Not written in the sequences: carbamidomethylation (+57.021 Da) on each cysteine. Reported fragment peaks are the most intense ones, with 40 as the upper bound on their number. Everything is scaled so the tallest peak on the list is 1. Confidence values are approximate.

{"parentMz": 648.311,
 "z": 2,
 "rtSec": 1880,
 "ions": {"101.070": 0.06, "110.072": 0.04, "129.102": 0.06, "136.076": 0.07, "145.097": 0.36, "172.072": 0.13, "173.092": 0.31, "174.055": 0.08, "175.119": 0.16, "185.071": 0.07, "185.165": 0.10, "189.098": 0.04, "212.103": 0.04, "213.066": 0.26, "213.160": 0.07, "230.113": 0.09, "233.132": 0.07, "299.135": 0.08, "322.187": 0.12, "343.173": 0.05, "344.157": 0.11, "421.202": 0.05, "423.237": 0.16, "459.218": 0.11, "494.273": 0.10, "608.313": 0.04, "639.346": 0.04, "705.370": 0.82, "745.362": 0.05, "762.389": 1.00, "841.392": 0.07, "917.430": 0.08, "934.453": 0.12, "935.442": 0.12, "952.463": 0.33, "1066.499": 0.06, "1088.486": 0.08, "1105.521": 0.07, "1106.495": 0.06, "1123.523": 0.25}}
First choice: TAGNW(kyn)GPNATFR
Estimated probability: 90%
Other possibilities: none
PTMs: oxidation to kynurenine on W5
Elemental formula: C56H82N18O18
Monoisotopic mass: 1294.6054 Da
Share of listed intensity explained: 75%
Cleavages seen: 10 of 11
Residues whose order the peaks leave open: T1-A2
Fragment matches:
145.10 a2
172.07 int GN
173.09 b2
175.12 y1
212.10 b3-H2O
230.11 b3
322.19 y2
344.16 b4
423.24 y3
494.27 y4
608.31 y5
705.37 y6
745.36 y7-NH3
762.39 y7
934.45 y8-H2O
935.44 y8-NH3
952.46 y8
1066.50 y9
1105.52 y10-H2O
1106.50 y10-NH3
1123.52 y10

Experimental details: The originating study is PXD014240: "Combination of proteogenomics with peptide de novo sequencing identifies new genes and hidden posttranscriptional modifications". Origin (species): Sordaria macrospora. For digestion, trypsin was used.